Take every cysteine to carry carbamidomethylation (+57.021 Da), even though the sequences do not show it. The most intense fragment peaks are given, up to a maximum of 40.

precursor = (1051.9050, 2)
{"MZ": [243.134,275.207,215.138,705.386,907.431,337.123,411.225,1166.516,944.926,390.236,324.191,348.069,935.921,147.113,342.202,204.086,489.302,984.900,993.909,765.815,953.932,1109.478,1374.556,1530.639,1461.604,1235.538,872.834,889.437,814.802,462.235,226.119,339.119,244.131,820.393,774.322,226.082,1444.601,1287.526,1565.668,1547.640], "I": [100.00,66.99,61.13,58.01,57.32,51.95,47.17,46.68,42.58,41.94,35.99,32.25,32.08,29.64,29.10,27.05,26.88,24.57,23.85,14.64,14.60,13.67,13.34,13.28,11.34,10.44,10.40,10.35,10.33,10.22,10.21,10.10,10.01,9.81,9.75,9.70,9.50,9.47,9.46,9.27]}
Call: ELVS(+79.97)SSSS(+79.97)GSDSDSEVDKK (0.30) or ELVS(+79.97)SS(+79.97)SSGSDSDSEVDKK (0.15) or ELVS(+79.97)SSS(+79.97)SGSDSDSEVDKK (0.10) or ELVSS(+79.97)SSS(+79.97)GSDSDSEVDKK (0.10)
Precursor neutral mass: 2101.795 Da
Fragment annotation (best match):
* 147.113 = y1
* 275.207 = y2
* 390.236 = y3
* 489.302 = y4
* 907.431 = y8
* 1166.516 = y11
* 243.134 = b2
* 342.202 = b3
* 1235.538 = y12-H3PO4
* 324.191 = b3-H2O
* 411.225 = b4-H3PO4
* 215.138 = a2
* 244.131 = internal DK

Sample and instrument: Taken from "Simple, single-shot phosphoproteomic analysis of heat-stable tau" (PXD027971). Species in the dataset: Macaca mulatta and Rattus norvegicus. Experimental condition: material: dorsolateral prefrontal cortex; time: 19.5 years of age; age group: aged, low tau phosphorylation; extract: heat-stable fraction, TiO2 phosphopeptide enrichment. Digested with trypsin. The data come from Q Exactive.